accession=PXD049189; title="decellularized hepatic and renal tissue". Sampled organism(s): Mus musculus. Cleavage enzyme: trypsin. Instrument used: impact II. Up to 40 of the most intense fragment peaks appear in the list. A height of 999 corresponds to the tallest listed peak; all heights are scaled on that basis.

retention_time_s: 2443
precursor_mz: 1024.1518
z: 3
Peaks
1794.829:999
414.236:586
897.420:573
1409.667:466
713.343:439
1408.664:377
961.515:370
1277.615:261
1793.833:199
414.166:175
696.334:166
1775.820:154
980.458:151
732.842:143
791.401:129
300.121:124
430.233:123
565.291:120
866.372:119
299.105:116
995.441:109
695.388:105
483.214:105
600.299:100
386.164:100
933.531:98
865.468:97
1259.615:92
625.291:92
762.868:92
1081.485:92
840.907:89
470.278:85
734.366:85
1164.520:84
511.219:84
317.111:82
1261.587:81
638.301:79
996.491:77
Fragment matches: 414.236 is y4, 600.299 is y6 +GE, 713.343 is y7 +P[+15.9949], 1408.664 is y14, 840.907 is y18^2+, 1793.833 is y19 +P[+15.9949], 897.420 is y19^2+, 317.111 is b4, 414.166 is b5 +P, 866.372 is b10, 1164.520 is b13 +LQG, 1277.615 is b14 +I, 696.334 is y14-NH3^2+, 1775.820 is y19-H2O, 1259.615 is b14-H2O, 300.121 is int. P[+15.9949]GE, 511.219 is int. PP[+15.9949]GEN, 1409.667 is y14 isotope
Possible sequences:
1) GDSGPP[+15.9949]GPQGLQGIP[+15.9949]GTGGPP[+15.9949]GENGKP[+15.9949]GEP[+15.9949]GPK 0.30